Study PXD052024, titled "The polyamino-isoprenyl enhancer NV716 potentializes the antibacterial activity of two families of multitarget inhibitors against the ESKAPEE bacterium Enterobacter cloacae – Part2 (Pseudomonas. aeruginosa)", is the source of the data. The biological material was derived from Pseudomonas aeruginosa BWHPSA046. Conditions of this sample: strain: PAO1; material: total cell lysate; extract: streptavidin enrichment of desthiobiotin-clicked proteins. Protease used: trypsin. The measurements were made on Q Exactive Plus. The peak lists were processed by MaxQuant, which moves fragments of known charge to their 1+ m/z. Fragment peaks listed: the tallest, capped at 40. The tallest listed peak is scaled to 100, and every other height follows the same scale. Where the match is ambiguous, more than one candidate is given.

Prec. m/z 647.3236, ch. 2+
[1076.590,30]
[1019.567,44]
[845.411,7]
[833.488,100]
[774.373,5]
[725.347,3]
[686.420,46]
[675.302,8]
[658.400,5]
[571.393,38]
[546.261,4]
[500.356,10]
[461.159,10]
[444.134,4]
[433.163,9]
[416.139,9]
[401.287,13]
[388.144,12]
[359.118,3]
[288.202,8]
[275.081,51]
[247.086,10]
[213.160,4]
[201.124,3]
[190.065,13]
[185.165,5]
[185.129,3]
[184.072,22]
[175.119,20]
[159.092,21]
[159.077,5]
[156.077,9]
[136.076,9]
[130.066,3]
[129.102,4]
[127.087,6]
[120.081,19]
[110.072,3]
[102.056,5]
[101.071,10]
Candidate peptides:
  [Carbamidomethyl]-C[Carbamidomethyl]GWFDAVILR 90%
Modified residues: carbamidomethylation on the N-terminus and carbamidomethylation on C1; Monoisotopic mass: 1292.6336 Da; Mass error: -0.7 ppm; Matched intensity: 76%; Backbone bonds with an ion: 9 of 9; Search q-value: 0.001; Protein match: Adenylosuccinate synthetase (purA, Q9HUM6); Location: 308-317; Neutral mass: 1292.633 Da
Fragment ions:
833.488	y7
275.081	b2
686.420	y6
1019.567	y8
571.393	y5
1076.590	y9
159.092	imm. W
175.119	y1
120.081	imm. F
190.065	a1
401.287	y3
461.159	b3
500.356	y4
247.086	a2
433.163	a3
288.202	y2
185.165	internal VI-CO
213.160	internal VI